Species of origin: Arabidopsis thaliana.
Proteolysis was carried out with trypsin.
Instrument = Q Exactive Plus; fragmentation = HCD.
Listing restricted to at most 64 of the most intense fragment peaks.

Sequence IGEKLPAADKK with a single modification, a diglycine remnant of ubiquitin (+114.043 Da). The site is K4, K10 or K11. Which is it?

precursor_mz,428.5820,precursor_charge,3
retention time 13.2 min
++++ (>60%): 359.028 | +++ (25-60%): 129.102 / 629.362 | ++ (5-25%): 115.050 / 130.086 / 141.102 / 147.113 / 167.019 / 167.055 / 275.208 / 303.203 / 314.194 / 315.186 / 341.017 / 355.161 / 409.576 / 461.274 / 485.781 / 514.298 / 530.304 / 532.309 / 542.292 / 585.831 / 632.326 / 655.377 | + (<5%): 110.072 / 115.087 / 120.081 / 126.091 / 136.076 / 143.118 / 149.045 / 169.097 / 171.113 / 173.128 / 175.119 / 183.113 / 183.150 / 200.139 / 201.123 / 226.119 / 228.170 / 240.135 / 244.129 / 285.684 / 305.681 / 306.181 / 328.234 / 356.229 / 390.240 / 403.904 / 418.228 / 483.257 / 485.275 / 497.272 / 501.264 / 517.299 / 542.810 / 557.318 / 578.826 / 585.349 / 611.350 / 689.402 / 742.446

K4 carries the modification: IGEK[+114.0429]LPAADKK. Modification at K4 explains y6^2 at 315.186, b4 at 542.292 and y6 at 629.362; modification at K10 does not. Placement on K4 fits y6^2 at 315.186, b4 at 542.292 and y6 at 629.362; placement on K11 does not.

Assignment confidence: high
Explained peaks:
ion	m/z
y1-H2O	129.102
y1-NH3	130.086
a2	143.118
y1	147.113
b2	171.113
PAA internal	240.135
y2	275.208
y6-H2O^2	306.181
y6^2	315.186
PAAD internal	355.161
y3	390.240
y4	461.274
PAADK internal	483.257
EK[+114.0429]L internal	485.275
y5-H2O	514.298
y5	532.309
b4	542.292
y9^2	557.318
y10^2	585.831
y6-H2O	611.350
y6	629.362
b5	655.377
y7	742.446